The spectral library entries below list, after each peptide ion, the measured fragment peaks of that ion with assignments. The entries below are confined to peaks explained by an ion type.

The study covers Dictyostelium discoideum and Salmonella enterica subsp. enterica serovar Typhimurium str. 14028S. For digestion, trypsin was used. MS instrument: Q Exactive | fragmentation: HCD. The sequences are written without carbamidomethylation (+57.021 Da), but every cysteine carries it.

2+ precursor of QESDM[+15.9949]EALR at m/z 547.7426
• 538.734 : 100 parent-H2O++
• 175.118 : 60 y1+
• 101.071 : 50 a1+
• 359.237 : 38 y3+
• 773.373 : 37 y7-CH4SO+
• 241.080 : 36 b2-NH3+
• 837.370 : 36 y7+
• 488.280 : 35 y4+
• 258.107 : 28 b2+
• 240.097 : 27 b2-H2O+
• 288.201 : 26 y2+
• 571.315 : 25 y5-CH4SO+
• 230.112 : 25 a2+
• 635.314 : 24 y5+
Match probability: 0.99

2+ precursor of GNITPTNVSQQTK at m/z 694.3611
• 1002.518 : 100 y9+
• 172.071 : 48 b2+
• 285.155 : 28 b3+
• 386.202 : 28 b4+
• 501.762 : 28 y9++
• 1103.565 : 24 y10+
• 369.175 : 21 b4-NH3+
• 591.307 : 19 y5+
• 215.138 : 17 int(IT)
• 804.419 : 13 y7+
• 257.160 : 13 a3+
• 552.286 : 10 y10++
• 905.466 : 9 y8+
• 129.102 : 9 y1-H2O+
• 984.506 : 7 y9-H2O+
• 690.375 : 7 y6+
• 368.193 : 7 b4-H2O+
• 985.497 : 6 y9-NH3+
• 155.045 : 6 b2-NH3+
• 187.143 : 5 int(IT-CO)
• 412.220 : 5 int(PTNV)
• 171.112 : 5 int(TP-CO)
• 313.150 : 5 int(PTN)
• 358.208 : 4 y3-H2O+
• 504.277 : 4 y4+
• 199.107 : 4 int(TP)
• 543.777 : 4 y10-NH3++
• 147.112 : 3 y1+
• 101.071 : 3 Imm-Q
• 376.218 : 3 y3+
Match probability: 0.99

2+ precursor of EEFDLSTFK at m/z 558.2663
• 120.080 : 100 Imm-F
• 710.367 : 35 y6+
• 482.258 : 30 y4+
• 595.342 : 29 y5+
• 147.112 : 23 y1+
• 263.101 : 21 int(FD)
• 294.180 : 21 y2+
• 231.095 : 21 a2+
• 857.436 : 17 y7+
• 241.080 : 15 b2-H2O+
• 395.227 : 14 y3+
• 129.101 : 13 y1-H2O+
• 130.086 : 11 y1-NH3+
• 102.055 : 9 a1+
• 503.173 : 7 b4-H2O+
• 259.090 : 6 b2+
• 229.117 : 6 int(DL)
• 235.106 : 6 int(FD-CO)
• 201.122 : 6 int(LS)
• 388.148 : 5 b3-H2O+
Match probability: 0.99

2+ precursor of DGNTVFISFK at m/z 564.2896
• 641.363 : 100 y5+
• 381.212 : 83 y3+
• 147.112 : 48 y1+
• 740.430 : 39 y6+
• 120.081 : 32 Imm-F
• 494.295 : 31 y4+
• 129.102 : 30 y1-H2O+
• 294.181 : 28 y2+
• 370.134 : 27 b4-H2O+
• 173.055 : 26 b2+
• 841.477 : 21 y7+
• 145.060 : 18 a2+
• 287.097 : 17 b3+
• 130.086 : 17 y1-NH3+
• 388.144 : 16 b4+
• 269.087 : 13 b3-H2O+
• 172.072 : 12 int(GN)
• 348.188 : 10 int(TVF)
• 469.200 : 10 b5-H2O+
• 469.751 : 6 y8-NH3++
• 330.180 : 6 int(TVF-H2O)
• 261.157 : 6 int(FI)
• 233.164 : 6 int(FI-CO)
• 201.123 : 5 int(TV)
• 469.261 : 5 y8-H2O++
• 173.128 : 5 int(TV-CO)
• 216.097 : 5 int(NT)
• 247.142 : 4 int(VF)
Match probability: 0.99

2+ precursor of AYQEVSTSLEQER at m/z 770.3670
• 949.454 : 100 y8+
• 1048.522 : 40 y9+
• 207.112 : 36 a2+
• 1177.563 : 35 y10+
• 258.107 : 30 int(QE)
• 101.071 : 28 Imm-Q
• 761.374 : 27 y6+
• 136.075 : 26 Imm-Y
• 492.205 : 24 b4+
• 862.423 : 24 y7+
• 363.165 : 18 b3+
• 644.311 : 18 y11-H2O++
• 235.106 : 18 b2+
• 561.261 : 14 y4+
• 175.118 : 12 y1+
• 674.342 : 12 y5+
• 432.218 : 10 y3+
• 357.175 : 10 int(QEV)
• 292.127 : 9 int(YQ)
• 1305.623 : 8 y11+
• 240.097 : 6 int(QE-H2O)
• 421.168 : 6 int(YQE)
• 591.273 : 6 b5+
• 931.442 : 5 y8-H2O+
• 230.112 : 5 int(QE-CO)
• 1288.592 : 5 y11-NH3+
• 304.160 : 4 y2+
• 563.280 : 4 a5+
• 1159.543 : 4 y10-H2O+
• 339.165 : 4 int(QEV-H2O)
• 932.432 : 4 y8-NH3+
• 464.212 : 3 a4+
Match probability: 0.99